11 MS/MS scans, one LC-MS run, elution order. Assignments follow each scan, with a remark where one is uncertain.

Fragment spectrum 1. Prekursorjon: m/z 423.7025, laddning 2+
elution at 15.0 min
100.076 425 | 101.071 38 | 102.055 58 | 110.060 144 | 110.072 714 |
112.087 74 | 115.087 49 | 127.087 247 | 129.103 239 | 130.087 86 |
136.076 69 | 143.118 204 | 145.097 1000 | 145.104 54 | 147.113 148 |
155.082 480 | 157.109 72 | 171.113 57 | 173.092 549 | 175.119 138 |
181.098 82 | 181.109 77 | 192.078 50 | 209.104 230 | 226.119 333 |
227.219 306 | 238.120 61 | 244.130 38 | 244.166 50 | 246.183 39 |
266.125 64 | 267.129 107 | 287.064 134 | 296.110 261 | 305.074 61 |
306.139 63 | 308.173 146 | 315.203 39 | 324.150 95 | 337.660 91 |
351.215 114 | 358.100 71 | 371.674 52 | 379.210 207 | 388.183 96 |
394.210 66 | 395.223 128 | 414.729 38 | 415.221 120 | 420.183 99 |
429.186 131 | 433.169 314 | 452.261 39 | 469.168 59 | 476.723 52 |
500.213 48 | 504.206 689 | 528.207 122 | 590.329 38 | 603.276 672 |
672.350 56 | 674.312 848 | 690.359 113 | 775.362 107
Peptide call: ATAVAHC[+45.9877]K
Certainty: probable
Other candidates: -
From protein: Small ribosomal subunit protein uS9 (rps16, Q1LWH1)
Identified fragments:
100.076 425 <?> | 101.071 38 <?> | 102.055 58 <?> | 110.060 144 <?> | 110.072 714 <Imm-H> |
112.087 74 <?> | 115.087 49 <?> | 127.087 247 <?> | 129.103 239 <y1-H2O> | 130.087 86 <y1-NH3> |
136.076 69 <?> | 143.118 204 <internal-AV-CO> | 145.097 1000 <a2> | 145.104 54 <?> | 147.113 148 <y1> |
155.082 480 <b2-H2O> | 157.109 72 <?> | 171.113 57 <internal-AV> | 173.092 549 <b2> | 175.119 138 <?> |
181.098 82 <?> | 181.109 77 <internal-AH-CO> | 192.078 50 <?> | 209.104 230 <internal-AH> | 226.119 333 <b3-H2O> |
227.219 306 <?> | 238.120 61 <?> | 244.130 38 <b3> | 244.166 50 <?> | 246.183 39 <?> |
266.125 64 <?> | 267.129 107 <?> | 287.064 134 <internal-HC[+45.9877]> | 296.110 261 <y2> | 305.074 61 <?> |
306.139 63 <?> | 308.173 146 <internal-VAH> | 315.203 39 <?> | 324.150 95 <?> | 337.660 91 <y6 2+> |
351.215 114 <?> | 358.100 71 <internal-AHC[+45.9877]> | 371.674 52 <?> | 379.210 207 <internal-AVAH> | 388.183 96 <y7 2+> |
394.210 66 <?> | 395.223 128 <?> | 414.729 38 <?> | 415.221 120 <?> | 420.183 99 <?> |
429.186 131 <?> | 433.169 314 <y3> | 452.261 39 <?> | 469.168 59 <?> | 476.723 52 <?> |
500.213 48 <?> | 504.206 689 <y4> | 528.207 122 <?> | 590.329 38 <?> | 603.276 672 <y5> |
672.350 56 <?> | 674.312 848 <y6> | 690.359 113 <?> | 775.362 107 <y7>

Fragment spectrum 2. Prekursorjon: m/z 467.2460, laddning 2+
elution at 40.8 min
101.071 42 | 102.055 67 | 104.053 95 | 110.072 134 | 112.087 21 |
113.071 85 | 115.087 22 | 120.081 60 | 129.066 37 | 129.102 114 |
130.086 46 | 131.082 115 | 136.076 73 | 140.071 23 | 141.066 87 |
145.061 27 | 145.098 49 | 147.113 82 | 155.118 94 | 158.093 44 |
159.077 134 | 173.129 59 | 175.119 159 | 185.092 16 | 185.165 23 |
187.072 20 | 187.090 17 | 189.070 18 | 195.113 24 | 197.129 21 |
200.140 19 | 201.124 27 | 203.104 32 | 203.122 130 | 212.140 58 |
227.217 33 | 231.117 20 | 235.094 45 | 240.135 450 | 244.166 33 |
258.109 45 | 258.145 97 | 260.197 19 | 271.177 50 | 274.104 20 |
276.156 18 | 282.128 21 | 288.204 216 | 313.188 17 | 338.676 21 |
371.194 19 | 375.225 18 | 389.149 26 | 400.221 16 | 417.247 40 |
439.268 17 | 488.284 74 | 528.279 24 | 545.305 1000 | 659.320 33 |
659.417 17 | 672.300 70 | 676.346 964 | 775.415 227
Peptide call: GTVMGAELR
Certainty: secure
Other candidates: -
Precursor mass error: +2.7 ppm
Bond coverage: 7 of 8
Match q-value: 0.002
Order not shown by the fragments: G1-T2
Identified fragments:
101.071 42 <internal-GA-CO> | 102.055 67 <Imm-E> | 104.053 95 <Imm-M> | 110.072 134 <?> | 112.087 21 <Imm-R-NH3> |
113.071 85 <?> | 115.087 22 <?> | 120.081 60 <?> | 129.066 37 <internal-GA> | 129.102 114 <?> |
130.086 46 <?> | 131.082 115 <a2> | 136.076 73 <?> | 140.071 23 <?> | 141.066 87 <b2-H2O> |
145.061 27 <?> | 145.098 49 <?> | 147.113 82 <?> | 155.118 94 <?> | 158.093 44 <y1-NH3> |
159.077 134 <b2> | 173.129 59 <internal-TV-CO> | 175.119 159 <y1> | 185.092 16 <?> | 185.165 23 <?> |
187.072 20 <?> | 187.090 17 <?> | 189.070 18 <internal-MG> | 195.113 24 <?> | 197.129 21 <?> |
200.140 19 <?> | 201.124 27 <internal-TV> | 203.104 32 <?> | 203.122 130 <internal-VM-CO> | 212.140 58 <?> |
227.217 33 <?> | 231.117 20 <internal-VM> | 235.094 45 <?> | 240.135 450 <b3-H2O> | 244.166 33 <?> |
258.109 45 <internal-GAE> | 258.145 97 <b3> | 260.197 19 <?> | 271.177 50 <y2-NH3> | 274.104 20 <?> |
276.156 18 <?> | 282.128 21 <?> | 288.204 216 <y2> | 313.188 17 <?> | 338.676 21 <y6 2+> |
371.194 19 <internal-GAEL> | 375.225 18 <?> | 389.149 26 <internal-MGAE> | 400.221 16 <y3-NH3> | 417.247 40 <y3> |
439.268 17 <?> | 488.284 74 <y4> | 528.279 24 <y5-NH3> | 545.305 1000 <y5> | 659.320 33 <y6-NH3> |
659.417 17 <?> | 672.300 70 <?> | 676.346 964 <y6> | 775.415 227 <y7>

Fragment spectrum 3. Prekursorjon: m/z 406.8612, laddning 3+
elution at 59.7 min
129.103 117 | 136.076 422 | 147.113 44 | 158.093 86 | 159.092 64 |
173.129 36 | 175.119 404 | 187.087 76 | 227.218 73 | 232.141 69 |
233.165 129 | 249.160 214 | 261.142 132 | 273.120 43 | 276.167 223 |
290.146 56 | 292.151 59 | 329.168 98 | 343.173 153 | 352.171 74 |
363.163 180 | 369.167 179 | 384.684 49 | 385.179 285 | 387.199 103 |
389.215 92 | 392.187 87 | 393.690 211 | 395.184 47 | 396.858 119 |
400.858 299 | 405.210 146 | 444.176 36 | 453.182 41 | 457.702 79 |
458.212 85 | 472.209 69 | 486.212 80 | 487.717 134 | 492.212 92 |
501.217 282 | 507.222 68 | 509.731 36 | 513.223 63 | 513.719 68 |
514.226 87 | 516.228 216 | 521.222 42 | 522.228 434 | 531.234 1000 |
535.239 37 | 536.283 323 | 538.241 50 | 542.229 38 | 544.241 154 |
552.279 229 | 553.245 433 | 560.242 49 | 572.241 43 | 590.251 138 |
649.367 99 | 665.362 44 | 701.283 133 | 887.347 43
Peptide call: ISGLIYEETR + a calcium ion in place of two protons (+37.947 Da) (site open)
Certainty: probable
Other candidates: -
Identified fragments:
129.103 117 <?> | 136.076 422 <Imm-Y> | 147.113 44 <?> | 158.093 86 <y1-NH3> | 159.092 64 <?> |
173.129 36 <a2> | 175.119 404 <y1> | 187.087 76 <?> | 227.218 73 <?> | 232.141 69 <?> |
233.165 129 <?> | 249.160 214 <?> | 261.142 132 <?> | 273.120 43 <?> | 276.167 223 <y2> |
290.146 56 <?> | 292.151 59 <?> | 329.168 98 <?> | 343.173 153 <?> | 352.171 74 <?> |
363.163 180 <?> | 369.167 179 <y9 3+> | 384.684 49 <?> | 385.179 285 <?> | 387.199 103 <y3-H2O> |
389.215 92 <?> | 392.187 87 <?> | 393.690 211 <?> | 395.184 47 <?> | 396.858 119 <?> |
400.858 299 <parent-H2O 3+> | 405.210 146 <y3> | 444.176 36 <?> | 453.182 41 <?> | 457.702 79 <?> |
458.212 85 <?> | 472.209 69 <?> | 486.212 80 <?> | 487.717 134 <?> | 492.212 92 <?> |
501.217 282 <y8-NH3 2+> | 507.222 68 <?> | 509.731 36 <y8 2+> | 513.223 63 <?> | 513.719 68 <?> |
514.226 87 <?> | 516.228 216 <?> | 521.222 42 <?> | 522.228 434 <?> | 531.234 1000 <?> |
535.239 37 <?> | 536.283 323 <?> | 538.241 50 <?> | 542.229 38 <?> | 544.241 154 <y9-H2O 2+> |
552.279 229 <?> | 553.245 433 <y9 2+> | 560.242 49 <?> | 572.241 43 <?> | 590.251 138 <?> |
649.367 99 <?> | 665.362 44 <?> | 701.283 133 <?> | 887.347 43 <?>

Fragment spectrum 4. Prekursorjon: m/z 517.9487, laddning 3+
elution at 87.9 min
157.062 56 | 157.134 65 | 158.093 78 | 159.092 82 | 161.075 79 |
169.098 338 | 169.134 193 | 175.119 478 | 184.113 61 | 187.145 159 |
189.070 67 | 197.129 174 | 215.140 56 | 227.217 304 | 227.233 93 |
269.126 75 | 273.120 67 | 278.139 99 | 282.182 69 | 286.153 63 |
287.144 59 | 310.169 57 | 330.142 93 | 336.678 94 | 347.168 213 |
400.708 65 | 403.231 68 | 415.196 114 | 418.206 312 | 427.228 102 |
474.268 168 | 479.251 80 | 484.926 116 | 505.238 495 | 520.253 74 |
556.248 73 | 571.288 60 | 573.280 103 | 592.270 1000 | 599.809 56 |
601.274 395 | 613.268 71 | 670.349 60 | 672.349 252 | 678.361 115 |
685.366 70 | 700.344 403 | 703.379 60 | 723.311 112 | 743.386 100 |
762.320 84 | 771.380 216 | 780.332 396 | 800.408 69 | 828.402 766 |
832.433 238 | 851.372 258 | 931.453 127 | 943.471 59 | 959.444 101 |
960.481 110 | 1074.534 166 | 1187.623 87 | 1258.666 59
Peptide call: VPPAINQFT[Dehydrated]QALDR
Certainty: probable
Other candidates: -
Precursor mass error: +2.4 ppm
Bond coverage: 10 of 13
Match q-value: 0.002
From protein: 60S ribosomal protein L7a (rpl7a, Q6PBZ1)
Order not shown by the fragments: N6-Q7, T9-Q10, L12-D13
Identified fragments:
157.062 56 <?> | 157.134 65 <?> | 158.093 78 <y1-NH3> | 159.092 82 <?> | 161.075 79 <?> |
169.098 338 <?> | 169.134 193 <a2> | 175.119 478 <y1> | 184.113 61 <?> | 187.145 159 <?> |
189.070 67 <?> | 197.129 174 <b2> | 215.140 56 <?> | 227.217 304 <?> | 227.233 93 <?> |
269.126 75 <?> | 273.120 67 <y2-NH3> | 278.139 99 <?> | 282.182 69 <internal-PAI> | 286.153 63 <?> |
287.144 59 <?> | 310.169 57 <?> | 330.142 93 <?> | 336.678 94 <?> | 347.168 213 <?> |
400.708 65 <?> | 403.231 68 <y3> | 415.196 114 <?> | 418.206 312 <?> | 427.228 102 <internal-AINQ> |
474.268 168 <y4> | 479.251 80 <?> | 484.926 116 <y13 3+> | 505.238 495 <?> | 520.253 74 <?> |
556.248 73 <?> | 571.288 60 <?> | 573.280 103 <?> | 592.270 1000 <?> | 599.809 56 <?> |
601.274 395 <?> | 613.268 71 <?> | 670.349 60 <?> | 672.349 252 <?> | 678.361 115 <y12 2+> |
685.366 70 <y6> | 700.344 403 <?> | 703.379 60 <b7-NH3> | 723.311 112 <?> | 743.386 100 <?> |
762.320 84 <?> | 771.380 216 <?> | 780.332 396 <?> | 800.408 69 <?> | 828.402 766 <?> |
832.433 238 <y7> | 851.372 258 <?> | 931.453 127 <?> | 943.471 59 <y8-NH3> | 959.444 101 <?> |
960.481 110 <?> | 1074.534 166 <y9> | 1187.623 87 <y10> | 1258.666 59 <y11>

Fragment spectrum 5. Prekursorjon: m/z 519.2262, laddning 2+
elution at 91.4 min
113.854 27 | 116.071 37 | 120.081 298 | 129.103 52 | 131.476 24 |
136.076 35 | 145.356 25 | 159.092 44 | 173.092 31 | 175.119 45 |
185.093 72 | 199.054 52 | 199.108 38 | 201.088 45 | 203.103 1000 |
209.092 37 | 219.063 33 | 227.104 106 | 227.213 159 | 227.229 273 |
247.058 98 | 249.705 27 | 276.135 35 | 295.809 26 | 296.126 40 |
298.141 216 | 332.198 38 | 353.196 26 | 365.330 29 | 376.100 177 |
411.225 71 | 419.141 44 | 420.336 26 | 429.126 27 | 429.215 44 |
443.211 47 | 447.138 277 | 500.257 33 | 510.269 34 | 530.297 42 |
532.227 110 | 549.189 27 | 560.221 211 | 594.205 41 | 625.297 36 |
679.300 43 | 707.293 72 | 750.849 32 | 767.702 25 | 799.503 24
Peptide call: C[+45.9877]PEALFQPS
Certainty: probable
Other candidates: -
Identified fragments:
113.854 27 <?> | 116.071 37 <?> | 120.081 298 <Imm-F> | 129.103 52 <?> | 131.476 24 <?> |
136.076 35 <?> | 145.356 25 <?> | 159.092 44 <?> | 173.092 31 <internal-EA-CO> | 175.119 45 <?> |
185.093 72 <y2-H2O> | 199.054 52 <?> | 199.108 38 <internal-PE-CO> | 201.088 45 <internal-EA> | 203.103 1000 <y2> |
209.092 37 <internal-PE-H2O> | 219.063 33 <a2> | 227.104 106 <internal-PE> | 227.213 159 <?> | 227.229 273 <?> |
247.058 98 <b2> | 249.705 27 <?> | 276.135 35 <internal-FQ> | 295.809 26 <?> | 296.126 40 <?> |
298.141 216 <internal-PEA> | 332.198 38 <internal-ALF> | 353.196 26 <?> | 365.330 29 <?> | 376.100 177 <b3> |
411.225 71 <internal-PEAL> | 419.141 44 <a4> | 420.336 26 <?> | 429.126 27 <b4-H2O> | 429.215 44 <?> |
443.211 47 <?> | 447.138 277 <b4> | 500.257 33 <?> | 510.269 34 <?> | 530.297 42 <?> |
532.227 110 <a5> | 549.189 27 <?> | 560.221 211 <b5> | 594.205 41 <?> | 625.297 36 <?> |
679.300 43 <a6> | 707.293 72 <b6> | 750.849 32 <?> | 767.702 25 <?> | 799.503 24 <?>

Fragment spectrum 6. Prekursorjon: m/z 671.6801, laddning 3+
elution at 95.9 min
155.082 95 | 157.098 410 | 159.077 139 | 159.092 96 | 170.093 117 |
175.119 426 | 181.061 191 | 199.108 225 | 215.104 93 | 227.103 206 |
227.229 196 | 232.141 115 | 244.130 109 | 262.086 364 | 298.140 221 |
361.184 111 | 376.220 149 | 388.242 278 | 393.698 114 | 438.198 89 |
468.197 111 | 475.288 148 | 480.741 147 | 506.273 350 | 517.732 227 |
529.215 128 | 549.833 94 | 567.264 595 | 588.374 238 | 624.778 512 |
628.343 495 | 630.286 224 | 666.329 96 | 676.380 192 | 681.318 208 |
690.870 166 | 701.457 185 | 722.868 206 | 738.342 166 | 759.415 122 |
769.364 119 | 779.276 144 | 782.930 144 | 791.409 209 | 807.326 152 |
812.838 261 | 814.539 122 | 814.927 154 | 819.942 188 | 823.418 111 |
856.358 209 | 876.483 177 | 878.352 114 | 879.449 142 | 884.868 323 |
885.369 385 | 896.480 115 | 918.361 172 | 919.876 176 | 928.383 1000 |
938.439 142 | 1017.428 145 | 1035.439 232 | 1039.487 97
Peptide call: NM[Oxidation]ITGTSQADAALLIVSAAK plus a sodium ion in place of a proton (+21.982 Da), site not determined
Certainty: uncertain
Other candidates: -
Identified fragments:
155.082 95 <?> | 157.098 410 <?> | 159.077 139 <?> | 159.092 96 <?> | 170.093 117 <?> |
175.119 426 <?> | 181.061 191 <?> | 199.108 225 <?> | 215.104 93 <?> | 227.103 206 <?> |
227.229 196 <?> | 232.141 115 <?> | 244.130 109 <?> | 262.086 364 <b2> | 298.140 221 <?> |
361.184 111 <?> | 376.220 149 <y4> | 388.242 278 <?> | 393.698 114 <?> | 438.198 89 <?> |
468.197 111 <?> | 475.288 148 <y5> | 480.741 147 <?> | 506.273 350 <?> | 517.732 227 <?> |
529.215 128 <?> | 549.833 94 <?> | 567.264 595 <?> | 588.374 238 <y6> | 624.778 512 <?> |
628.343 495 <?> | 630.286 224 <?> | 666.329 96 <?> | 676.380 192 <?> | 681.318 208 <?> |
690.870 166 <?> | 701.457 185 <y7> | 722.868 206 <?> | 738.342 166 <?> | 759.415 122 <?> |
769.364 119 <?> | 779.276 144 <?> | 782.930 144 <?> | 791.409 209 <?> | 807.326 152 <?> |
812.838 261 <?> | 814.539 122 <y8> | 814.927 154 <?> | 819.942 188 <y17 2+> | 823.418 111 <?> |
856.358 209 <?> | 876.483 177 <y18 2+> | 878.352 114 <?> | 879.449 142 <?> | 884.868 323 <?> |
885.369 385 <?> | 896.480 115 <?> | 918.361 172 <?> | 919.876 176 <?> | 928.383 1000 <?> |
938.439 142 <?> | 1017.428 145 <?> | 1035.439 232 <?> | 1039.487 97 <?>

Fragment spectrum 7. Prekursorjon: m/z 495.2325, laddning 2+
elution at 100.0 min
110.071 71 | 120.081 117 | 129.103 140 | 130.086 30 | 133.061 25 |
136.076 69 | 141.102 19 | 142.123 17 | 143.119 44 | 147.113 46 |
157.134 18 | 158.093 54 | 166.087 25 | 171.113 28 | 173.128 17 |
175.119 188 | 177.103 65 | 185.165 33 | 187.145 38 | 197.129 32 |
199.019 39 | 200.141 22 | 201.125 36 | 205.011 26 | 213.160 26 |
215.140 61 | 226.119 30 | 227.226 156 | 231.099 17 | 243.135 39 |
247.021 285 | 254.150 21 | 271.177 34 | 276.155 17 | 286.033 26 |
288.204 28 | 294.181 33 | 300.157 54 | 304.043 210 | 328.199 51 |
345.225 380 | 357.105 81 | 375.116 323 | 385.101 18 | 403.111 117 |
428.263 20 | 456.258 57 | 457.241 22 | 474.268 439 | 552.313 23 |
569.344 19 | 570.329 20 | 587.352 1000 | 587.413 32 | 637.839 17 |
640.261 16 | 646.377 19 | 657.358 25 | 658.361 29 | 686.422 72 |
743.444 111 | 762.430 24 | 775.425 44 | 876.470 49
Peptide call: C[+45.9877]N[-17.0265]GVLEGIR
Certainty: uncertain
Other candidates: -
Identified fragments:
110.071 71 <?> | 120.081 117 <?> | 129.103 140 <?> | 130.086 30 <?> | 133.061 25 <?> |
136.076 69 <?> | 141.102 19 <?> | 142.123 17 <?> | 143.119 44 <internal-GI-CO> | 147.113 46 <?> |
157.134 18 <?> | 158.093 54 <y1-NH3> | 166.087 25 <?> | 171.113 28 <internal-GI> | 173.128 17 <?> |
175.119 188 <y1> | 177.103 65 <?> | 185.165 33 <internal-VL-CO> | 187.145 38 <?> | 197.129 32 <?> |
199.019 39 <?> | 200.141 22 <?> | 201.125 36 <?> | 205.011 26 <?> | 213.160 26 <internal-VL> |
215.140 61 <internal-LE-CO> | 226.119 30 <?> | 227.226 156 <?> | 231.099 17 <?> | 243.135 39 <internal-LE> |
247.021 285 <b2> | 254.150 21 <?> | 271.177 34 <y2-NH3> | 276.155 17 <?> | 286.033 26 <b3-H2O> |
288.204 28 <y2> | 294.181 33 <y5 2+> | 300.157 54 <internal-LEG> | 304.043 210 <b3> | 328.199 51 <y3-NH3> |
345.225 380 <y3> | 357.105 81 <?> | 375.116 323 <a4> | 385.101 18 <b4-H2O> | 403.111 117 <b4> |
428.263 20 <?> | 456.258 57 <y4-H2O> | 457.241 22 <y4-NH3> | 474.268 439 <y4> | 552.313 23 <?> |
569.344 19 <y5-H2O> | 570.329 20 <y5-NH3> | 587.352 1000 <y5> | 587.413 32 <?> | 637.839 17 <?> |
640.261 16 <?> | 646.377 19 <?> | 657.358 25 <?> | 658.361 29 <?> | 686.422 72 <y6> |
743.444 111 <y7> | 762.430 24 <?> | 775.425 44 <?> | 876.470 49 <?>

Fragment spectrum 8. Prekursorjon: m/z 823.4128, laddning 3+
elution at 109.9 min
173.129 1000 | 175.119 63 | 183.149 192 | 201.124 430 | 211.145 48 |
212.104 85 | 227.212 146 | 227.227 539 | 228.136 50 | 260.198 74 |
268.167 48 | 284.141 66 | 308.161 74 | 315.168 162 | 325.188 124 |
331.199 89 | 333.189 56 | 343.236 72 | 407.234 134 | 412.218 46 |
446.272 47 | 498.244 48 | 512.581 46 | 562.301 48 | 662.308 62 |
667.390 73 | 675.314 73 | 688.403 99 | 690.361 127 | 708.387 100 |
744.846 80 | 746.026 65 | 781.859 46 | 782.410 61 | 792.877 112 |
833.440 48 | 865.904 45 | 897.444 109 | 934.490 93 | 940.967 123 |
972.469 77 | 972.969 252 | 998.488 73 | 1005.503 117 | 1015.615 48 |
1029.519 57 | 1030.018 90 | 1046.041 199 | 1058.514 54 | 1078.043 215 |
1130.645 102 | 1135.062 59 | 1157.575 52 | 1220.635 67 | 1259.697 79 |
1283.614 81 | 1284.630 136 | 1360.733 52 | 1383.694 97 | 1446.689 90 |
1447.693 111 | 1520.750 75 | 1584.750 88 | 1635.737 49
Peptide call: SINPLGGFVHYGEVTN[Deamidated]DFLM[Oxidation]LK
Certainty: secure
Other candidates: -
Precursor mass error: +2.9 ppm
Bond coverage: 12 of 21
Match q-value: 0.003
From protein: Large ribosomal subunit protein uL3 (rpl3, Q6Q418)
Order not shown by the fragments: S1-I2, G6-H10, G12-V14, F18-L19, L21-K22
Identified fragments:
173.129 1000 <a2> | 175.119 63 <?> | 183.149 192 <?> | 201.124 430 <b2> | 211.145 48 <?> |
212.104 85 <?> | 227.212 146 <?> | 227.227 539 <?> | 228.136 50 <internal-LGG> | 260.198 74 <y2> |
268.167 48 <internal-PLG> | 284.141 66 <?> | 308.161 74 <?> | 315.168 162 <b3> | 325.188 124 <internal-INP> |
331.199 89 <?> | 333.189 56 <?> | 343.236 72 <y3-CH4SO> | 407.234 134 <y3> | 412.218 46 <b4> |
446.272 47 <?> | 498.244 48 <?> | 512.581 46 <?> | 562.301 48 <?> | 662.308 62 <?> |
667.390 73 <y5> | 675.314 73 <?> | 688.403 99 <?> | 690.361 127 <?> | 708.387 100 <?> |
744.846 80 <?> | 746.026 65 <?> | 781.859 46 <?> | 782.410 61 <y6> | 792.877 112 <?> |
833.440 48 <y7-CH4SO> | 865.904 45 <?> | 897.444 109 <y7> | 934.490 93 <y8-CH4SO> | 940.967 123 <?> |
972.469 77 <y17 2+> | 972.969 252 <?> | 998.488 73 <y8> | 1005.503 117 <?> | 1015.615 48 <?> |
1029.519 57 <?> | 1030.018 90 <?> | 1046.041 199 <?> | 1058.514 54 <?> | 1078.043 215 <?> |
1130.645 102 <?> | 1135.062 59 <?> | 1157.575 52 <?> | 1220.635 67 <?> | 1259.697 79 <?> |
1283.614 81 <y11> | 1284.630 136 <?> | 1360.733 52 <?> | 1383.694 97 <?> | 1446.689 90 <y12> |
1447.693 111 <y12 13C> | 1520.750 75 <?> | 1584.750 88 <?> | 1635.737 49 <?>

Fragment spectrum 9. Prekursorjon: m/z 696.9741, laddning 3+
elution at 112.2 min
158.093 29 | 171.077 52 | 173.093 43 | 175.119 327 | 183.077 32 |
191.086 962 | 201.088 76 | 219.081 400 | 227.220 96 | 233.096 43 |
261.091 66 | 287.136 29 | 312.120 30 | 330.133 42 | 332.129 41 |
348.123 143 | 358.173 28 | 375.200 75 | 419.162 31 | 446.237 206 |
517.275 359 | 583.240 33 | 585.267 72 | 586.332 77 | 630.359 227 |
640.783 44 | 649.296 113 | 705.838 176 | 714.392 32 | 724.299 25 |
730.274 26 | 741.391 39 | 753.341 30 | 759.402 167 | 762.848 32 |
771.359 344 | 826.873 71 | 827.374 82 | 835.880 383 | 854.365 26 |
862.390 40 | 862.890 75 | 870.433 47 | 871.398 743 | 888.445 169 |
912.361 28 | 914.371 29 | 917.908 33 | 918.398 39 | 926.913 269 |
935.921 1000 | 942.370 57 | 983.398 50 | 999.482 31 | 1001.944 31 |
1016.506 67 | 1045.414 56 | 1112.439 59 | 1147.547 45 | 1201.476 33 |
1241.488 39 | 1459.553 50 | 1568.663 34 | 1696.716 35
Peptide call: none found

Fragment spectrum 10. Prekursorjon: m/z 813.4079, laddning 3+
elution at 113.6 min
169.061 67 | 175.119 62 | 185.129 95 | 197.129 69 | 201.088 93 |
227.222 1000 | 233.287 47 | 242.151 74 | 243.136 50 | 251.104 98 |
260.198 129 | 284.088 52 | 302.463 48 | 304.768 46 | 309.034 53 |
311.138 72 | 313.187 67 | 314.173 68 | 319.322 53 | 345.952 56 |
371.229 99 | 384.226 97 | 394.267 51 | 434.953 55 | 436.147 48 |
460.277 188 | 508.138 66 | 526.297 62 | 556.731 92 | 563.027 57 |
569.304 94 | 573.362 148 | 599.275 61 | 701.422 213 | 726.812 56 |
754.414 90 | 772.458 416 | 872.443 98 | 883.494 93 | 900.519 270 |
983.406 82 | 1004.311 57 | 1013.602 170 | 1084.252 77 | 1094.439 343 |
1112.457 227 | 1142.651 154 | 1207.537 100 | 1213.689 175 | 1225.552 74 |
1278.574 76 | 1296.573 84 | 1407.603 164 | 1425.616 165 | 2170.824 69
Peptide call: EGDSTELHDQIAELQAQIAELK
Certainty: probable
Other candidates: -
Precursor mass error: +1.9 ppm
Bond coverage: 10 of 21
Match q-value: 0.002
From protein: Myosin-9 isoform X1 (myh9b, A0AC58J082)
Order not shown by the fragments: E1-Q10, A19-E20, L21-K22
Identified fragments:
169.061 67 <b2-H2O> | 175.119 62 <?> | 185.129 95 <internal-IA> | 197.129 69 <?> | 201.088 93 <internal-AE> |
227.222 1000 <?> | 233.287 47 <?> | 242.151 74 <internal-QI> | 243.136 50 <internal-EL> | 251.104 98 <?> |
260.198 129 <y2> | 284.088 52 <b3-H2O> | 302.463 48 <?> | 304.768 46 <?> | 309.034 53 <?> |
311.138 72 <?> | 313.187 67 <internal-QIA> | 314.173 68 <internal-IAE> | 319.322 53 <?> | 345.952 56 <?> |
371.229 99 <y3-H2O> | 384.226 97 <internal-AQIA> | 394.267 51 <?> | 434.953 55 <?> | 436.147 48 <?> |
460.277 188 <y4> | 508.138 66 <?> | 526.297 62 <?> | 556.731 92 <b10 2+> | 563.027 57 <?> |
569.304 94 <?> | 573.362 148 <y5> | 599.275 61 <?> | 701.422 213 <y6> | 726.812 56 <?> |
754.414 90 <?> | 772.458 416 <y7> | 872.443 98 <?> | 883.494 93 <y8-NH3> | 900.519 270 <y8> |
983.406 82 <?> | 1004.311 57 <?> | 1013.602 170 <y9> | 1084.252 77 <?> | 1094.439 343 <b10-H2O> |
1112.457 227 <b10> | 1142.651 154 <y10> | 1207.537 100 <b11-H2O> | 1213.689 175 <y11> | 1225.552 74 <b11> |
1278.574 76 <b12-H2O> | 1296.573 84 <b12> | 1407.603 164 <b13-H2O> | 1425.616 165 <b13> | 2170.824 69 <?>

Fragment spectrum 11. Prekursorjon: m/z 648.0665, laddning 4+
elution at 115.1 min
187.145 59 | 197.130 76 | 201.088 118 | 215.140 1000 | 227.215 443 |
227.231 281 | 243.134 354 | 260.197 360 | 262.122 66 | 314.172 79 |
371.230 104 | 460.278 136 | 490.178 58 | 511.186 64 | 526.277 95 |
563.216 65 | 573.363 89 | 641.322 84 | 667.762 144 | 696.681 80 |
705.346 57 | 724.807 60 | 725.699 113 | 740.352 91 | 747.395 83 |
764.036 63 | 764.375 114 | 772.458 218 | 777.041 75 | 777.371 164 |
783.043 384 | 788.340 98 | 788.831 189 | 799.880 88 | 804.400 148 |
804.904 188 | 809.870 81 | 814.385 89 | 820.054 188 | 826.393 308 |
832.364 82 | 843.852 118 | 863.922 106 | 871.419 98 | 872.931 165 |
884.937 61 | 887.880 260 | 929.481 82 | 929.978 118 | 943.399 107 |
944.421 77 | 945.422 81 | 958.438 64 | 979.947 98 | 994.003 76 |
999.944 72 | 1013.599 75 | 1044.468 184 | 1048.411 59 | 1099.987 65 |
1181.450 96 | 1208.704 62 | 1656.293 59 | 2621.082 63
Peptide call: LEGDSTELHDQIAELQAQIAELK plus a calcium ion in place of two protons (+37.947 Da), site not determined
Certainty: probable
Other candidates: -
From protein: Myosin-9 isoform X1 (myh9b, A0AC58J082)
Identified fragments:
187.145 59 <?> | 197.130 76 <?> | 201.088 118 <internal-AE> | 215.140 1000 <a2> | 227.215 443 <?> |
227.231 281 <?> | 243.134 354 <b2> | 260.197 360 <y2> | 262.122 66 <?> | 314.172 79 <internal-IAE> |
371.230 104 <y3-H2O> | 460.278 136 <y4> | 490.178 58 <?> | 511.186 64 <?> | 526.277 95 <?> |
563.216 65 <?> | 573.363 89 <y5> | 641.322 84 <?> | 667.762 144 <?> | 696.681 80 <y18 3+> |
705.346 57 <?> | 724.807 60 <?> | 725.699 113 <y19 3+> | 740.352 91 <?> | 747.395 83 <?> |
764.036 63 <y20 3+> | 764.375 114 <y20 3+ 13C> | 772.458 218 <y7> | 777.041 75 <?> | 777.371 164 <?> |
783.043 384 <y21 3+> | 788.340 98 <?> | 788.831 189 <b14 2+> | 799.880 88 <?> | 804.400 148 <y14 2+> |
804.904 188 <y14 2+ 13C> | 809.870 81 <?> | 814.385 89 <?> | 820.054 188 <?> | 826.393 308 <?> |
832.364 82 <?> | 843.852 118 <?> | 863.922 106 <y15-H2O 2+> | 871.419 98 <?> | 872.931 165 <y15 2+> |
884.937 61 <?> | 887.880 260 <?> | 929.481 82 <y16 2+> | 929.978 118 <y16 2+ 13C> | 943.399 107 <?> |
944.421 77 <?> | 945.422 81 <?> | 958.438 64 <?> | 979.947 98 <?> | 994.003 76 <y17 2+> |
999.944 72 <b18-H2O 2+> | 1013.599 75 <y9> | 1044.468 184 <?> | 1048.411 59 <?> | 1099.987 65 <?> |
1181.450 96 <?> | 1208.704 62 <?> | 1656.293 59 <?> | 2621.082 63 <?>

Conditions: Sample source (organism): Danio rerio. The study asks how the germline-specific cap-binding protein eIF4E1b stores and represses maternal mRNAs in zebrafish. Interaction partners were identified by anti-GFP immunoprecipitation with mass spectrometry from oocytes and embryos expressing GFP-tagged eIF4E1b or eIF4E1c, with wild-type lysates as bead controls. TMT proteomics of embryo stages and proteomics of mutant gonads were also performed. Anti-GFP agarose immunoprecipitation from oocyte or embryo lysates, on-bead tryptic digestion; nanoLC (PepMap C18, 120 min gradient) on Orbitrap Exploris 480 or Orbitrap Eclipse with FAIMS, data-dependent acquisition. Proteolytic enzyme: trypsin. Ions fragmented via HCD.